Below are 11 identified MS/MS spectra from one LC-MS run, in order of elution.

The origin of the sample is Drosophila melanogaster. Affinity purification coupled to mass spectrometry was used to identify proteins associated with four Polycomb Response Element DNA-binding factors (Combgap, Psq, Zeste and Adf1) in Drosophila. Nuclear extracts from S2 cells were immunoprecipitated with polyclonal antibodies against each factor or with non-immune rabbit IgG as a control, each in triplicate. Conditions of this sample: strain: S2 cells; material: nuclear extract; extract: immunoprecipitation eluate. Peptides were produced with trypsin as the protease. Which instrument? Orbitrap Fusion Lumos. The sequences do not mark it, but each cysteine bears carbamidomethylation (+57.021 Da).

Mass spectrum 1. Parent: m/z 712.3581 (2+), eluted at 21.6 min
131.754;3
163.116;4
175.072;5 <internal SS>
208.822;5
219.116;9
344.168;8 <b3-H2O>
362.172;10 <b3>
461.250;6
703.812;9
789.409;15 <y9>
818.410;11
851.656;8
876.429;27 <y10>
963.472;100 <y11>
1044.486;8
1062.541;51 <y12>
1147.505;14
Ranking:
- ITM[Oxidation]VSSGTGDIGAAK (very likely)
Mods: oxidation on M3 | Precursor mass error: -0.6 ppm | Bonds covered: 4 of 14 | Organism: Drosophila melanogaster

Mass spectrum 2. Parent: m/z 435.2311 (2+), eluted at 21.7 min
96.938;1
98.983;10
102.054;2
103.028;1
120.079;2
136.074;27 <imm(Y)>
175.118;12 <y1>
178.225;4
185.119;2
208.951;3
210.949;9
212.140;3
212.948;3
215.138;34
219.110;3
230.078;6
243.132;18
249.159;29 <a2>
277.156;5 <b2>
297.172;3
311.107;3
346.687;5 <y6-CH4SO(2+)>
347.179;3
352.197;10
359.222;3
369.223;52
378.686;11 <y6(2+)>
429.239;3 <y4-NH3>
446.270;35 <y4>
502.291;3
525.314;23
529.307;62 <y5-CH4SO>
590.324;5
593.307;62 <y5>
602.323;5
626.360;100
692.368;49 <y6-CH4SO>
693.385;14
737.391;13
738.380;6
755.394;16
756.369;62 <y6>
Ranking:
- IYM[Oxidation]SLAR (very likely)
Mods: oxidation on M3 | Precursor mass error: -0.0 ppm | Bonds covered: 4 of 6 | Organism: Drosophila melanogaster

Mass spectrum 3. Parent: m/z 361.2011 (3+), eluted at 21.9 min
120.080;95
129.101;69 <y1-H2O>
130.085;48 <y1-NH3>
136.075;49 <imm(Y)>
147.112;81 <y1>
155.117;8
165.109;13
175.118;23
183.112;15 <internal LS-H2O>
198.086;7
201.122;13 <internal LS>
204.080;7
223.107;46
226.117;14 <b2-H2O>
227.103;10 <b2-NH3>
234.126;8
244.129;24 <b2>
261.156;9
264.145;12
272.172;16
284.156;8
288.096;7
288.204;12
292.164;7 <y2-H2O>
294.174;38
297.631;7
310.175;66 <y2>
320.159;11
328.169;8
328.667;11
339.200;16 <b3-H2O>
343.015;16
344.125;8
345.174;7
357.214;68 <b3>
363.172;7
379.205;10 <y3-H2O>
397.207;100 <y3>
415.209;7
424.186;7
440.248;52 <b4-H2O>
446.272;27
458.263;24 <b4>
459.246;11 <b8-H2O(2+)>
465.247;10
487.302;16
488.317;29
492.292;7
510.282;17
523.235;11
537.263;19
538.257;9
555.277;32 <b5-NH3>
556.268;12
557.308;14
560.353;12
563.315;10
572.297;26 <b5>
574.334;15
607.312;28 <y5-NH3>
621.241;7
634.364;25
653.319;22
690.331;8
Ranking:
- KDITNLSYK (near certain)
Mods: none | Precursor mass error: -0.0 ppm | Bonds covered: 7 of 8 | Organism: Drosophila melanogaster

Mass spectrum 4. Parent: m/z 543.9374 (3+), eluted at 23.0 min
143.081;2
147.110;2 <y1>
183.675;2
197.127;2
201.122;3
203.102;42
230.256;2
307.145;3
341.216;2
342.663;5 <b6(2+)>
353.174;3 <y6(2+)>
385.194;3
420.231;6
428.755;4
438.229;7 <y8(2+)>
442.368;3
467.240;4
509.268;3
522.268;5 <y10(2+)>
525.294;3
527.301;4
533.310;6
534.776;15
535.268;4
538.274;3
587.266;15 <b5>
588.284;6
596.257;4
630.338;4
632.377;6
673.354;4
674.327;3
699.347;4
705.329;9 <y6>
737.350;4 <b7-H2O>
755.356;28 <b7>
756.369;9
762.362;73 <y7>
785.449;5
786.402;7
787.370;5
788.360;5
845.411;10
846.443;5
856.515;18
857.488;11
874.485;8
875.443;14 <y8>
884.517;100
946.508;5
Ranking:
- DDKDLPALGGEEKDK (very likely)
Mods: none | Precursor mass error: +0.6 ppm | Bonds covered: 6 of 14 | Organism: Drosophila melanogaster

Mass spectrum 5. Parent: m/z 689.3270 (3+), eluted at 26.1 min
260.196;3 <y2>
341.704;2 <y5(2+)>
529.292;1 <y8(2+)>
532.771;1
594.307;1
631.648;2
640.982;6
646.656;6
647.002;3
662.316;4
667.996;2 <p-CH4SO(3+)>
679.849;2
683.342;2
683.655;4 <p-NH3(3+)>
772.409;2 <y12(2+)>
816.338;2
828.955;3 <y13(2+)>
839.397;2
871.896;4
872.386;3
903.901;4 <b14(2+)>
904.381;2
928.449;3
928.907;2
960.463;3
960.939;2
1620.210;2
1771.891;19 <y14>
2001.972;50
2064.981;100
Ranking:
- M[Oxidation]M[Oxidation]DLNKDEFIDRHELK (very likely)
Mods: oxidation on M1 and oxidation on M2 | Precursor mass error: -0.8 ppm | Bonds covered: 6 of 15 | Organism: Drosophila melanogaster

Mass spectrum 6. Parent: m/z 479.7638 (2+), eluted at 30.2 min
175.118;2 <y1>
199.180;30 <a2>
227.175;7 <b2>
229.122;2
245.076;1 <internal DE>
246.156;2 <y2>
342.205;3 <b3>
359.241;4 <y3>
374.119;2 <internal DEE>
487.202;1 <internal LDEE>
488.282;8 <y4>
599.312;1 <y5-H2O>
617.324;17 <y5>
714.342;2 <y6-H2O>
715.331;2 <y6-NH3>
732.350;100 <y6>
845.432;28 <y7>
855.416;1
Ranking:
- LLDEEIAR (near certain)
Mods: none | Precursor mass error: -0.1 ppm | Bonds covered: 7 of 7 | Organism: Drosophila melanogaster

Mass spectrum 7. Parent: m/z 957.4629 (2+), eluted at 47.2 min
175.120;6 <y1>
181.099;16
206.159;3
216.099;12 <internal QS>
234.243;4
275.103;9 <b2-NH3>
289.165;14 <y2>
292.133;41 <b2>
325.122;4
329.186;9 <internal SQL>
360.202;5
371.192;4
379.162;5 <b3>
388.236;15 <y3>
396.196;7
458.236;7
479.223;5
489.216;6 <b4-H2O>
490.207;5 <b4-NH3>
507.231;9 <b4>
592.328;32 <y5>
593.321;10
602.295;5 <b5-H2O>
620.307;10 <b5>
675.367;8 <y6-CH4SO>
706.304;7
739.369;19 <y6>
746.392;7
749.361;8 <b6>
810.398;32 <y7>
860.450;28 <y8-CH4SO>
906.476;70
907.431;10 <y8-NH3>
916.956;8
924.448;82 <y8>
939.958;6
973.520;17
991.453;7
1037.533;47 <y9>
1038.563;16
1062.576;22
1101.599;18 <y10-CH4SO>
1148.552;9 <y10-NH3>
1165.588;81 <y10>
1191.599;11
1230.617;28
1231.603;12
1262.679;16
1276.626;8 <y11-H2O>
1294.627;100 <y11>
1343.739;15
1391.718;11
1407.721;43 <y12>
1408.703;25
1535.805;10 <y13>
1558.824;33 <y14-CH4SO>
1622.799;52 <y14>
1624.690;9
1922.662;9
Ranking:
- YQSQLEQLNAM[Oxidation]GFVNR (near certain)
Mods: oxidation on M11 | Precursor mass error: +0.6 ppm | Bonds covered: 13 of 15 | Organism: Drosophila melanogaster

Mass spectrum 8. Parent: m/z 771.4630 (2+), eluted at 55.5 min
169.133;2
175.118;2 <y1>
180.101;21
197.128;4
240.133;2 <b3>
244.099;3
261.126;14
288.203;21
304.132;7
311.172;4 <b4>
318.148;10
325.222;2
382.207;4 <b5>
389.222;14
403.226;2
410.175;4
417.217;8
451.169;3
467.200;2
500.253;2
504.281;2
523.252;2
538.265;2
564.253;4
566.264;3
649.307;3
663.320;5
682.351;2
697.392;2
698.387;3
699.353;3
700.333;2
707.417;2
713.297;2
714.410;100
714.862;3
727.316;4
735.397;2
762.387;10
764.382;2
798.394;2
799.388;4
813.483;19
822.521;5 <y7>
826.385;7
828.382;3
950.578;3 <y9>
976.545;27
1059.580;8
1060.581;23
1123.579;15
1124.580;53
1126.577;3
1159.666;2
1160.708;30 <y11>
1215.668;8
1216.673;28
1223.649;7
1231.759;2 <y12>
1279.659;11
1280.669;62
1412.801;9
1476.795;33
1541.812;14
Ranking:
- APAAAPLGAPLILNPR (very likely)
Mods: none | Precursor mass error: +1.6 ppm | Bonds covered: 6 of 15
Likely interfering peptide: LM[Oxidation]GVM[Oxidation]YVPLTDLR (2+, m/z 770.40): 261.13 -> b2, 288.20 -> y2, 318.15 -> b3, 403.23 -> y3, 417.22 -> b4, 564.25 -> b5, 714.41 -> y6, 727.32 -> b6, 813.48 -> y7, 826.39 -> b7, 976.55 -> y8, 1123.58 -> y9

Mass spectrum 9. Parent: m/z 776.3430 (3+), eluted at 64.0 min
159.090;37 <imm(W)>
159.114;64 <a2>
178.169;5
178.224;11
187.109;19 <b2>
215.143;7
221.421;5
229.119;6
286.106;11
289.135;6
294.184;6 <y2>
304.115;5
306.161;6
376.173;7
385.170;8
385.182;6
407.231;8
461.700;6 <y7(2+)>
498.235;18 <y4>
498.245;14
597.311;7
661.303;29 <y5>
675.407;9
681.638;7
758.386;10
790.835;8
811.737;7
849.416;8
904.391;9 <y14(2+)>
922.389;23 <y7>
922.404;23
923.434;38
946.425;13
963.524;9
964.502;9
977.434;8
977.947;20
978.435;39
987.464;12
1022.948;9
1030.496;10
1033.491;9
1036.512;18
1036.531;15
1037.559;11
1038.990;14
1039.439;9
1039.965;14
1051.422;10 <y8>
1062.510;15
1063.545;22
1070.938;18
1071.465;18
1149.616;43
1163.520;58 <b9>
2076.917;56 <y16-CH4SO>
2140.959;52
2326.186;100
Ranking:
- SVWFLDHDYLENM[Oxidation]YGM[Oxidation]FK (very likely)
Mods: oxidation on M13 and oxidation on M16 | Precursor mass error: -0.1 ppm | Bonds covered: 8 of 17 | Organism: Drosophila melanogaster

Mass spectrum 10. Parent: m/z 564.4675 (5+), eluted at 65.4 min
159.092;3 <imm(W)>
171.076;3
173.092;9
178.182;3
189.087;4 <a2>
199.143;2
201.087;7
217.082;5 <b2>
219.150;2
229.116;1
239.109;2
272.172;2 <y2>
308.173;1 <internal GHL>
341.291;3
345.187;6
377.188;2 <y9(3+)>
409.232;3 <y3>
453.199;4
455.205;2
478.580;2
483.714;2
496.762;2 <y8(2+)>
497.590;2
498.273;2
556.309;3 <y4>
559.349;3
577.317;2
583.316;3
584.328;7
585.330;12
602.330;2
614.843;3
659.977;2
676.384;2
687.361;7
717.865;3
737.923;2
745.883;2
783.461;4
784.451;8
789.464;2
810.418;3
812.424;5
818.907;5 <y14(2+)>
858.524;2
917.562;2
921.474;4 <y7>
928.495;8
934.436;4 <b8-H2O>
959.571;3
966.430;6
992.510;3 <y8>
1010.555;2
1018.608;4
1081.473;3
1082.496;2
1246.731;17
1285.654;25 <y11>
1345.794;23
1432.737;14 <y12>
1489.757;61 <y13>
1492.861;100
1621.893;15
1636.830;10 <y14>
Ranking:
- TDWGHLLEDDFGFGVHAHDLFHPR (very likely)
Mods: none | Precursor mass error: -1.3 ppm | Bonds covered: 11 of 23 | Organism: Drosophila melanogaster

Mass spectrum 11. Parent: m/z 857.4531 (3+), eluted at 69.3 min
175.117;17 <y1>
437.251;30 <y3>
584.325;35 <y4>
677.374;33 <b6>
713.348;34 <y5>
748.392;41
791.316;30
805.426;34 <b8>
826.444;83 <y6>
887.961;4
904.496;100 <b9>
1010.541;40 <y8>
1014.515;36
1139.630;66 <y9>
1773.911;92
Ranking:
- HPVVMLAGVNANDLEALLEFVYR (very likely)
Mods: none | Precursor mass error: +0.5 ppm | Bonds covered: 10 of 22 | Organism: Drosophila melanogaster